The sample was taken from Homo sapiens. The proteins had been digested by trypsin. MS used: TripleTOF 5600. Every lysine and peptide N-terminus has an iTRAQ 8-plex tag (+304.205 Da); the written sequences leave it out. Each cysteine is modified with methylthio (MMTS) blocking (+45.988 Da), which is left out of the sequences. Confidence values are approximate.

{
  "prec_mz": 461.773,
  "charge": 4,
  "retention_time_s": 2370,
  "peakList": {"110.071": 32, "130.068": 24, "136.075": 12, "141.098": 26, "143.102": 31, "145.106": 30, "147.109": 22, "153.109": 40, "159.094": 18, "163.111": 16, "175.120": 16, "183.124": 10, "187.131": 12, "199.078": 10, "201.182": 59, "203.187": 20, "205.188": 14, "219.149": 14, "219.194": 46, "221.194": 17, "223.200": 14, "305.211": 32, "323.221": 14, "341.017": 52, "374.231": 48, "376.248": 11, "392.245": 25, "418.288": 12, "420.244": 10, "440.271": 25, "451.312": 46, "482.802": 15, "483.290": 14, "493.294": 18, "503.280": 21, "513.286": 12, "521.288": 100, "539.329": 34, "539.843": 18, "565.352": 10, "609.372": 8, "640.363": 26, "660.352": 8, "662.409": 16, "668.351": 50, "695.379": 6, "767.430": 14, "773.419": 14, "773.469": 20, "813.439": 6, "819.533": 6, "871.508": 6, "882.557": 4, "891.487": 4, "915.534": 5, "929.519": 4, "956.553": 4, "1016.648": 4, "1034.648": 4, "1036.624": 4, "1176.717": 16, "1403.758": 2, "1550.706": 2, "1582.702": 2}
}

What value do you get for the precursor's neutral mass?
Neutral mass: 1843.063 Da; formula: (m/z − 1.00728) × 4.

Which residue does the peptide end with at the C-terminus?
Lysine, i.e. K.

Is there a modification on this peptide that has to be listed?
None to report.

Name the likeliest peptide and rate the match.
SEFVILRDEK
Chance of being right: 0.99
Could also be: -

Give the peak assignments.
521.288 is b2+; 668.351 is b3+; 451.312 is y1+; 539.329 is y6++; 305.211 is cleaved tag; 640.363 is a3+; 392.245 is b1+; 503.280 is b2-H2O+; 493.294 is a2+; 662.409 is y8++; 1176.717 is y7+; 767.430 is b4+; 695.379 is y3+

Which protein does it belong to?
Tyrosine--tRNA ligase, cytoplasmic (YARS1, P54577), residues 273 to 282.